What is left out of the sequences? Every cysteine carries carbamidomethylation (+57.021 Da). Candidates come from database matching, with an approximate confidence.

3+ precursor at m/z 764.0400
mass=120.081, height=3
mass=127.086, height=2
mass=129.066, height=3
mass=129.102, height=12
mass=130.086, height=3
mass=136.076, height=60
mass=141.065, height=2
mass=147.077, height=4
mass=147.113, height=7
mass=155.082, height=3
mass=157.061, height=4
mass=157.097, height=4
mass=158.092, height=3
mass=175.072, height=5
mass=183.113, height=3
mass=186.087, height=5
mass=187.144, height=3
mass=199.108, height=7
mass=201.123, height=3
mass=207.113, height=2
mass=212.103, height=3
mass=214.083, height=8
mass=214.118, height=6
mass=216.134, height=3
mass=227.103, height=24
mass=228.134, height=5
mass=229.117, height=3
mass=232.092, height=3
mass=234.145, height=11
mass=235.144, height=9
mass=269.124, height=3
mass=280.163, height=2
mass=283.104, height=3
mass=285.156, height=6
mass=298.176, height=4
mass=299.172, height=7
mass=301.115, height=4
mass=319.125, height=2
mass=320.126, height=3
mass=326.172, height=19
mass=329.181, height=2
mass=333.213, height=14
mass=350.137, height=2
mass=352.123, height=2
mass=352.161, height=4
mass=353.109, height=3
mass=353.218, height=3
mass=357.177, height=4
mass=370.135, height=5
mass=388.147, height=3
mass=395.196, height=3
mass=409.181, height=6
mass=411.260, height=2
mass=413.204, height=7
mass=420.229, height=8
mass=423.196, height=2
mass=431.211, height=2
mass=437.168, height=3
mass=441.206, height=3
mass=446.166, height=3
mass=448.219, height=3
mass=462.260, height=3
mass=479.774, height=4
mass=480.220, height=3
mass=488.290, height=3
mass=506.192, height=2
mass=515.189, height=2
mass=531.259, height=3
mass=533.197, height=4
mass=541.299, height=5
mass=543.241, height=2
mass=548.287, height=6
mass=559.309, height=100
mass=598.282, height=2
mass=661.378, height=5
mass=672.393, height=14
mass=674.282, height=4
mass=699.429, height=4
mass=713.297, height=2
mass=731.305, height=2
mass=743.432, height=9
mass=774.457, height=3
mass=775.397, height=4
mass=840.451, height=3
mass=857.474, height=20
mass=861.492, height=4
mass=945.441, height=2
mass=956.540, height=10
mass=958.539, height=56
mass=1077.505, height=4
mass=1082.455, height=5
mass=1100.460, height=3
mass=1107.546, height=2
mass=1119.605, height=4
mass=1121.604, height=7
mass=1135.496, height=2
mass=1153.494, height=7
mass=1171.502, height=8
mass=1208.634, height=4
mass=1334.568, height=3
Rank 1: AGVEEGMGPGGGTAYVNAIPEVSK, confident, 99%
PTMs: none; Chemical formula: C98H156N26O35S; Error: +1.5 ppm; Intensity explained: 64%; Bond coverage: 17 of 23; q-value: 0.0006; Neutral mass: 2289.098 Da; Residues the ladder does not order: A1-G2, E5-G6, P9-T13
Peak labels: y1 at 147.113; y2 at 234.145; y3 at 333.213; y4 at 462.260; y5 at 559.309; y6 at 672.393; y7 at 743.432; y8 at 857.474; y9 at 956.540; y10 at 1119.605; b2 at 129.066; b3 at 228.134; b4 at 357.177; b6 at 543.241; b7 at 674.282; b8 at 731.305; b13 at 1100.460; b14 at 1171.502; b15 at 1334.568; y1-H2O at 129.102; y1-NH3 at 130.086; y2-H2O at 216.134; y5-H2O at 541.299; y8-NH3 at 840.451; b8-H2O at 713.297; b13-H2O at 1082.455; b14-H2O at 1153.494; a4 at 329.181; int(GP-CO) at 127.086; int(GP) at 155.082; int(GV) at 157.097; int(NA-CO) at 158.092; int(NA) at 186.087; int(PE-CO) at 199.108; int(VE-CO) at 201.123; int(GPG) at 212.103; int(VN) at 214.118; int(PE) at 227.103; int(VE) at 229.117; int(GPGG) at 269.124; int(VNA) at 285.156; int(NAI) at 299.172; int(PEV) at 326.172; int(PEVS) at 413.204; int(PGGGTA) at 441.206; int(AYVN) at 448.219; Imm-Y at 136.076
Looks chimeric with: SSGSSYPSLLQCLK (2+), giving b2 at 175.072; b3 at 232.092; b4 at 319.125; y3 at 420.229; y4 at 548.287; y6 at 774.457; y7 at 861.492; y8 at 958.539; y9 at 1121.604; y10 at 1208.634

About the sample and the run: The sample: organism: Clostridium kluyveri-dominated enrichment culture; material: cell pellet; medium: mineral medium. Peptides were generated by digestion with trypsin. Instrument and fragmentation method: Q Exactive, HCD.